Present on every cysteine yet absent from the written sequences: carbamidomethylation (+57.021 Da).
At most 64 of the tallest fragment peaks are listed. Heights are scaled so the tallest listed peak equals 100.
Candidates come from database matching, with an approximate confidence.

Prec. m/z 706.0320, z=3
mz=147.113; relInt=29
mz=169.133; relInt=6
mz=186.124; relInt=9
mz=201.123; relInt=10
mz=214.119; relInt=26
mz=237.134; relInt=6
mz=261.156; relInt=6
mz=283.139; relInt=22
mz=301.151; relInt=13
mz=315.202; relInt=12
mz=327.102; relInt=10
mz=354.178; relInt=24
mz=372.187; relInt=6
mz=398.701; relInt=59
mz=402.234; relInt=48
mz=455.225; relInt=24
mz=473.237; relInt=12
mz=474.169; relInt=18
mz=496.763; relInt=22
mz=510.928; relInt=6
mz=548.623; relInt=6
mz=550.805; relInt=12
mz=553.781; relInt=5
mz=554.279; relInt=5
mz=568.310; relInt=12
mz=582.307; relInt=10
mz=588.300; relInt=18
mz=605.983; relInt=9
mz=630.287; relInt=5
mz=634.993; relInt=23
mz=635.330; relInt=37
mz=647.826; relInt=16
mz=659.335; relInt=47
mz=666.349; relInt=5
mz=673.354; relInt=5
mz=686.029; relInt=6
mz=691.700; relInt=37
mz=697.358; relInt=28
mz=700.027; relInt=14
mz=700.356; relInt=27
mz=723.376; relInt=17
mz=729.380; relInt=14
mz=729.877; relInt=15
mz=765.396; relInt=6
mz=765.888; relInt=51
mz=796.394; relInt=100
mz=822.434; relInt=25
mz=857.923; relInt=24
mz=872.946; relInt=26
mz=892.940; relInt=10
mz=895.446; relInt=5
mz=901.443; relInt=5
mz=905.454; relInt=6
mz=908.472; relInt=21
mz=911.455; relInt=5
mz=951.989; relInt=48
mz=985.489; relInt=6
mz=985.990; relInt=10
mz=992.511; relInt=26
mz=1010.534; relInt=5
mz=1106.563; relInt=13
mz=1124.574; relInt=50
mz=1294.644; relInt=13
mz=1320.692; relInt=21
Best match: (+43.01)-GISATLHVTSNPVHAADSPAK, 0.99
Modifications: carbamylation on the N-terminus; Elemental formula: C90H146N28O31; Explained intensity: 85%; Bonds covered: 15 of 20; Organism: Homo sapiens; Measured neutral mass: 2115.074 Da
Identified fragments: y1 at 147.113; a2 at 186.124; y2-17 at 201.123; b2 at 214.119; int HV at 237.134; b3-18 at 283.139; b3 at 301.151; y3 at 315.202; b4-18 at 354.178; b4 at 372.187; y8(2+) at 398.701; y4 at 402.234; b5-18 at 455.225; b5 at 473.237; y10(2+) at 496.763; y11(2+) at 553.781; b11-17(2+) at 554.279; b6-18 at 568.310; y6 at 588.300; y18(3+) at 605.983; y19(3+) at 634.993; y19(3+) 13C at 635.330; y13(2+) at 647.826; y7 at 659.335; y14(2+) at 697.358; parent-18(3+) at 700.027; parent-17(3+) at 700.356; b7 at 723.376; b14(2+) at 729.380; b14(2+) 13C at 729.877; y15(2+) at 765.888; y8 at 796.394; b17(2+) at 857.923; y17(2+) at 872.946; b18-17(2+) at 892.940; b18(2+) at 901.443; y18(2+) at 908.472; y19(2+) at 951.989; b20(2+) at 985.489; b20(2+) 13C at 985.990; y10 at 992.511; b10 at 1010.534; y11 at 1106.563; b11 at 1124.574; y13 at 1294.644; b13 at 1320.692

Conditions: Source organism: Homo sapiens. Conditions of this sample: strain: U2OS; treatment: hydroxyurea; time: 2 h; extract: His10-SUMO-2 conjugate purification (denaturing). Proteins were cut into peptides with trypsin. Tandem mass spectra were obtained by HCD.